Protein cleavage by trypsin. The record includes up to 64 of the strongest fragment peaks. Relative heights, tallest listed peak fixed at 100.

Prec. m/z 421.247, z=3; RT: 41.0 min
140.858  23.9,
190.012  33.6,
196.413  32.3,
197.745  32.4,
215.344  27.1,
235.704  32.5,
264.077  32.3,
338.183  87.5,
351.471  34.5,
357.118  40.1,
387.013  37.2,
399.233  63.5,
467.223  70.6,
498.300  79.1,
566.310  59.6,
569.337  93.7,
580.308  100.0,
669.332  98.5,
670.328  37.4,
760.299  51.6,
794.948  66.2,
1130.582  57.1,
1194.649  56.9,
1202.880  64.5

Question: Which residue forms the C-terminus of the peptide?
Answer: R = arginine.

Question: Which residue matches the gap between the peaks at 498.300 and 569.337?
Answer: Gap: 71.037 | Match: alanine (A) | Residue mass: 71.037

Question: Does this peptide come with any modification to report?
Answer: None.

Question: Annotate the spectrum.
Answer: y2+ = 338.18; y3+ = 467.22; y4+ = 580.31; b3+ = 399.23; b4+ = 498.30; b5+ = 569.34

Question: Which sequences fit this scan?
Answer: RIEVALIEYR
Reliability: 0.99

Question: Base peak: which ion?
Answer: m/z 580.308 is labelled y4+, which refers to the last 4 residues (IEYR), charge 1+.

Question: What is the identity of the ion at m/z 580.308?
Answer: The identity of the m/z 580.308 peak is y4+: the last 4 residues (IEYR), charge 1+.

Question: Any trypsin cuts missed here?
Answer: 1, on the C-terminal side of R1.

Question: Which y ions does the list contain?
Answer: y2, y3 and y4.